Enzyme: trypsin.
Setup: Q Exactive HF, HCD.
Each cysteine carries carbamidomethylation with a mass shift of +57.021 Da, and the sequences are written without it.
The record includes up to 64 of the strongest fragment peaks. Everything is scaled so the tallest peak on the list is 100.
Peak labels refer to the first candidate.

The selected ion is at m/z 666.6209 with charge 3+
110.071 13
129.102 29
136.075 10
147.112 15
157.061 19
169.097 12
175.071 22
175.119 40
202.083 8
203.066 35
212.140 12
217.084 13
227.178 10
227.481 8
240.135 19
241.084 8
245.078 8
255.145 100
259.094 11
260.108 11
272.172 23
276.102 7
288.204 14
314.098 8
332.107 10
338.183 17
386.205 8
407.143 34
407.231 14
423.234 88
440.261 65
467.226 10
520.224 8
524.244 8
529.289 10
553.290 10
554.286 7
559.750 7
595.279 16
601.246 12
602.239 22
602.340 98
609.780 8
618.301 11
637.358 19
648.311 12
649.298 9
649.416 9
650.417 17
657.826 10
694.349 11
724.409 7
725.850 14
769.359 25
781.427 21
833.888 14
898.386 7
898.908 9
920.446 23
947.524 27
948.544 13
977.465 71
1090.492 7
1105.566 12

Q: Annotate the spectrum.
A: 175.119: y_1 +R; 338.183: y_2 +Y; 467.226: y_3 +E; 595.279: y_4 +Q; 694.349: y_5 +V; 920.446: y_7 +PE; 977.465: y_8 +G; 1105.566: y_9 +K; 553.290: y_9^2; 725.850: y_12^2 +SEE; 769.359: y_13^2 +S; 833.888: y_14^2 +E; 898.386: y_15^2 +E; 203.066: b_2 +SN(+0.98); 332.107: b_3 +E; 314.098: b_3-H2O; 175.071: a_2; 136.075: immonium Y

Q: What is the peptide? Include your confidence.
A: SN(+0.98)EESSEEKGPEVQEYR
Probability: 0.98
Also possible: none found

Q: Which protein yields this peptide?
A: 14-3-3 protein sigma (SFN, Q0VC36), residues 69 to 85.